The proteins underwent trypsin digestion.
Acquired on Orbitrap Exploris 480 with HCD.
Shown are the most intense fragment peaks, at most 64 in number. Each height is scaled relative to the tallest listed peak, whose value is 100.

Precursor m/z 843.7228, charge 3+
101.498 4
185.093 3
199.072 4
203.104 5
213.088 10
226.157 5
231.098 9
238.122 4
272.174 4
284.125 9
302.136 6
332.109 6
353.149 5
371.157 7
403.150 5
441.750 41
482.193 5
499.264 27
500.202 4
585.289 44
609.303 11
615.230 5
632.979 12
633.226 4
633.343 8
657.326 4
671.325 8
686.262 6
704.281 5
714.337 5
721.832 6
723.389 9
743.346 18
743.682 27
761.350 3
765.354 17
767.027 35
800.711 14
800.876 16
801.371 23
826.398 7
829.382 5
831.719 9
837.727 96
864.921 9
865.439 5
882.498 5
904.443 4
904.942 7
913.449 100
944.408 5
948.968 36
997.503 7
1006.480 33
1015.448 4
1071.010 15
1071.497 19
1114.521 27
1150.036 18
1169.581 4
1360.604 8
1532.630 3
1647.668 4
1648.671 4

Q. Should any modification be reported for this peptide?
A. No, there is none to report.

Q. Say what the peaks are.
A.
913.449  y(18)++
837.727  parent-H2O+++
585.289  y(11)++
441.750  y(8)++
948.968  y(19)++
767.027  y(23)+++
1006.480  y(20)++
743.682  y(22)+++ iso1
499.264  y(9)++
1114.521  y(22)++
743.346  y(22)+++
1150.036  y(23)++
765.354  y(15)++
800.876  y(16)++
1071.010  y(21)++
800.711  y(24)+++
213.088  b(2)-H2O
231.098  b(2)
723.389  y(6)-NH3
864.921  y(17)++
284.125  b(3)-H2O
1360.604  b(14)
371.157  b(4)-H2O
904.942  y(18)-NH3++
721.832  y(14)++
686.262  b(7)-H2O
332.109  internal SED
302.136  b(3)
704.281  b(7)
882.498  y(8)
403.150  internal ASED
226.157  internal PK
615.230  b(6)-H2O
203.104  a(2)
500.202  b(5)-H2O
1648.671  b(17) iso1
904.443  y(18)-H2O++
1647.668  b(17)
1169.581  y(11)
272.174  y(2)
185.093  internal PS
1532.630  b(16)

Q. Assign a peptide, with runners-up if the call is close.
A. ETASEDAPKASSADGDDAAPSRQPR
Assignment confidence: confident
Lower-ranked matches: none found